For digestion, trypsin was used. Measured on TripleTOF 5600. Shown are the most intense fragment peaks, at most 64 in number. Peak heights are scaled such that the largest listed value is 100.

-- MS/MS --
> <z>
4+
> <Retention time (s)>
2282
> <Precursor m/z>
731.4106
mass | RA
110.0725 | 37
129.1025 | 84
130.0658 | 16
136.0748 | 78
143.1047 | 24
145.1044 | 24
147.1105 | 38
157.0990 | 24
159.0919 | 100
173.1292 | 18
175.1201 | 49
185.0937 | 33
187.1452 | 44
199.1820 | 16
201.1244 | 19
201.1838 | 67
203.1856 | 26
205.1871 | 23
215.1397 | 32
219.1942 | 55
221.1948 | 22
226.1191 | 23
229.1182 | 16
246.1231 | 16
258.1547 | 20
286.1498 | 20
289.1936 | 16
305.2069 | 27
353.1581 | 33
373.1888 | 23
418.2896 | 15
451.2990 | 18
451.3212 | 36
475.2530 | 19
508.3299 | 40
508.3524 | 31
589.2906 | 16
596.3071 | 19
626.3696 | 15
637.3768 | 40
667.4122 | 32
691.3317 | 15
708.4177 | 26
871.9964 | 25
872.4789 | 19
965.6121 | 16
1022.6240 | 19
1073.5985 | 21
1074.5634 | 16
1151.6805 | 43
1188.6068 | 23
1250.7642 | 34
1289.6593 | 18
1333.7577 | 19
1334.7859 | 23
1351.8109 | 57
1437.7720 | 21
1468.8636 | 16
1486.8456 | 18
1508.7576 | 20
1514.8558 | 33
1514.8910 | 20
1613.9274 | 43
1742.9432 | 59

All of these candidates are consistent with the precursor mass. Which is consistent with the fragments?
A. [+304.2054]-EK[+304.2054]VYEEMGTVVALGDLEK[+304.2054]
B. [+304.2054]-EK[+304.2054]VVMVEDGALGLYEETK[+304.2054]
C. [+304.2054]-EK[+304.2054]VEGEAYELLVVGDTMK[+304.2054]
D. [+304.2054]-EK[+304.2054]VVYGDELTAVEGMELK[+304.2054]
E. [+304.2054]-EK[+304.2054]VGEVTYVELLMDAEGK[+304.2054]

E = [+304.2054]-EK[+304.2054]VGEVTYVELLMDAEGK[+304.2054]. Ion matches (b and y): 2 for A, 2 for B, 4 for C, 3 for D and 11 for E.

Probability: 0.99
Ions assigned: 136.0748: Imm-Y, 1742.9432: b(10), 1351.8109: b(7), 1613.9274: b(9), 1151.6805: b(5), 508.3299: y(2), 637.3768: y(3), 451.3212: y(1), 1250.7642: b(6), 1514.8558: b(8), 667.4122: b(7)-H2O++, 708.4177: y(4), 871.9964: b(10)++, 1334.7859: b(7)-NH3, 1022.6240: b(4), 965.6121: b(3)